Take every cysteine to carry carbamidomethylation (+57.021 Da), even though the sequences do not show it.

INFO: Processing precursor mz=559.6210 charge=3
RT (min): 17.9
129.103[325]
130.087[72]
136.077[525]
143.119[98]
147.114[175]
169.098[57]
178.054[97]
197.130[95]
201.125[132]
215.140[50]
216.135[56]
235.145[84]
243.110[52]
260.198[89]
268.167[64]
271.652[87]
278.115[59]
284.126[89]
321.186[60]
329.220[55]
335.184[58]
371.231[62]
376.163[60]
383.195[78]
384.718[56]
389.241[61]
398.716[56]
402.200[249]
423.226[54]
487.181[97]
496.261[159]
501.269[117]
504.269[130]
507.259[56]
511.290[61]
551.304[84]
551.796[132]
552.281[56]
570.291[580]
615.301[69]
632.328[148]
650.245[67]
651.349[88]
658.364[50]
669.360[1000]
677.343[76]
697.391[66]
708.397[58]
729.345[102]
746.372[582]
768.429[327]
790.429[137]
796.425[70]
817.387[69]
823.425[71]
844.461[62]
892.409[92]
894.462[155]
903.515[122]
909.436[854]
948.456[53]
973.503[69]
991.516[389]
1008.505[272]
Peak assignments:
147.114	y1 +K
260.198	y2 +I
389.241	y3 +E
504.269	y4 +D
632.328	y5 +Q
746.372	y6 +N
909.436	y7 +Y
1008.505	y8 +V
402.200	b4
570.291	b6 +PA
669.360	b7 +V
335.184	b7++
768.429	b8 +V
384.718	b8++
129.103	y1-H2O
130.087	y1-NH3
371.231	y3-H2O
615.301	y5-NH3
729.345	y6-NH3
892.409	y7-NH3
552.281	b6-H2O
651.349	b7-H2O
169.098	int PA
243.110	int NQ
268.167	int PAV
278.115	int YN
284.126	int DPA
383.195	int DPAV
487.181	int NQDE
136.077	imm. Y
Peptide call: TGKDPAVVYNQDEIK 99%
Modifications: none; Elemental formula: C73H117N19O26; Monoisotopic mass: 1675.8417 Da; Share of listed intensity explained: 68%; Cleavages seen: 10 of 14; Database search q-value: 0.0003; Observed mass: 1675.841 Da
Further peaks fit a co-eluting peptide: KPADTALFEK, charge 2, m/z 560.31; its peaks: y3 423.226, b7 697.391, y6 708.397, y7 823.425, b8 844.461, y8 894.462, b9 973.503, y9 991.516

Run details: Source species: Candidatus Kuenenia stuttgartensis. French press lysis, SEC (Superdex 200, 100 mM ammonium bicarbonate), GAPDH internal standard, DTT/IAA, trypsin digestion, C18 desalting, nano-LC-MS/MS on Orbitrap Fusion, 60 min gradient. Experimental condition: run type: fraction series; strain: CSTR1; material: cell extract; extract: size exclusion fraction F3 (0.5 mL); fraction: F3. Proteolysis: trypsin. Acquired on Orbitrap Fusion with HCD.